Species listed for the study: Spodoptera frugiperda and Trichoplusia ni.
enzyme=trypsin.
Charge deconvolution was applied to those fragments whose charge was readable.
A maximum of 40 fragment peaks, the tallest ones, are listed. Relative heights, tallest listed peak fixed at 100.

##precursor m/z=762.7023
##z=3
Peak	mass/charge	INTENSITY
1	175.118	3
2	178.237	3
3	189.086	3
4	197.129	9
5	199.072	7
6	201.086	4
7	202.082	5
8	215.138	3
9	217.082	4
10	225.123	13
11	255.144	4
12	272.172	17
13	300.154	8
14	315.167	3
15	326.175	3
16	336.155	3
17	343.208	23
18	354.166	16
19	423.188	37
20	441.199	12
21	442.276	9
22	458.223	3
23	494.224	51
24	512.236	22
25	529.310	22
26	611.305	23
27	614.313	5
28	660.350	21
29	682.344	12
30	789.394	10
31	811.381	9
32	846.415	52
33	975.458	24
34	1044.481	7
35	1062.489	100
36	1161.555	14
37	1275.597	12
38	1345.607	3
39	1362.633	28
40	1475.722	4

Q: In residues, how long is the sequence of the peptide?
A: 22 residues.

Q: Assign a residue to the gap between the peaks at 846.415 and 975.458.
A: Gap of 129.043 observed, consistent with residue mass 129.043 for glutamate (E).

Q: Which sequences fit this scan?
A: [-17.0265]-QLESAVAEISNVSEGEMSVAPR
Confidence in the match: almost certain
Alternative assignments: nothing close

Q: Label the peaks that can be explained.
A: [(175.118, "y1"), (272.172, "y2"), (343.208, "y3"), (442.276, "y4"), (529.310, "y5"), (660.350, "y6"), (789.394, "y7"), (846.415, "y8"), (975.458, "y9"), (1062.489, "y10"), (1161.555, "y11"), (1275.597, "y12"), (1362.633, "y13"), (1475.722, "y14"), (225.123, "b2"), (354.166, "b3"), (441.199, "b4"), (512.236, "b5"), (611.305, "b6"), (682.344, "b7"), (811.381, "b8"), (255.144, "y2-NH3"), (1044.481, "y10-H2O"), (1345.607, "y13-NH3"), (336.155, "b3-H2O"), (423.188, "b4-H2O"), (494.224, "b5-H2O"), (197.129, "a2"), (326.175, "a3"), (189.086, "int(ES-CO)"), (199.072, "int(ES-H2O)"), (201.086, "int(AE)"), (202.082, "int(SN)"), (217.082, "int(ES)"), (300.154, "int(VAE)"), (315.167, "int(ISN)")]

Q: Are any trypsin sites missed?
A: No site was missed.

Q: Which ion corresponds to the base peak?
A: The m/z 1062.489 peak is y10, meaning the last 10 residues (SEGEMSVAPR), charge 1+.

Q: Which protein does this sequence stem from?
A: Vigilin-like (LOC113506981, A0A7E5WZK8, Trichoplusia ni), residues 783 to 804; number of other genes with the same peptide: 1.

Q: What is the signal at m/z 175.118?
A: The signal at m/z 175.118 is annotated y1: the last residue (R), charge 1+.